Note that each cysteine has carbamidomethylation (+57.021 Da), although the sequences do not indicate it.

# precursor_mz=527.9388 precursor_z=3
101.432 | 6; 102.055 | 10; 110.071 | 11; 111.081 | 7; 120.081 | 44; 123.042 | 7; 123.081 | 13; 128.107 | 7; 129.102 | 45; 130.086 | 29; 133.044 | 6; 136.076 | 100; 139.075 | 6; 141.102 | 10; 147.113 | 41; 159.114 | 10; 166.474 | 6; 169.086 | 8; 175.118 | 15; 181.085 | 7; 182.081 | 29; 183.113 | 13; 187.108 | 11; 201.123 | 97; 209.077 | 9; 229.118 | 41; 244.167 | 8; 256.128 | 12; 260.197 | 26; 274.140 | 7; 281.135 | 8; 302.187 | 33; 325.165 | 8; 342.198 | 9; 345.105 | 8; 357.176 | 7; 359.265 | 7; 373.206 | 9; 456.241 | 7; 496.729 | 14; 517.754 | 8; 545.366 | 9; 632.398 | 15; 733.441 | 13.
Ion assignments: 147.113 y1+, 260.197 y2+, 359.265 y3+, 545.366 y5+, 632.398 y6+, 733.441 y7+, 229.118 b2+, 342.198 b3+, 456.241 b4+, 129.102 y1-H2O+, 130.086 y1-NH3+, 201.123 a2+, 159.114 internal SV-CO, 187.108 internal SV, 256.128 internal SSV-H2O, 274.140 internal SSV, 345.105 internal NDD, 373.206 internal SSVV, 136.076 immonium Y
Top hit: DLLNDDYTSSVVLK
Match confidence: confident
Modified residues: none; Molecular formula: C69H112N16O26; Calculated monoisotopic mass: 1580.7934 Da; Explained intensity: 62%; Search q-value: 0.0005; Protein match: Uncharacterized protein (PHATRDRAFT_50236, B7GDE6); Taxon: Phaeodactylum tricornutum; Order taken from the database: D1-L2, D5-Y7, S10-V11

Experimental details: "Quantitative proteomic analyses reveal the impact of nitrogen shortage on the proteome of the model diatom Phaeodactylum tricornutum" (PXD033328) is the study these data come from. Species of origin: Phaeodactylum tricornutum. Sample details: strain: Pt1 CCMP2561; material: cells; time: 7 days. Proteins were subjected to digestion with trypsin. Instrument: Q Exactive HF, HCD.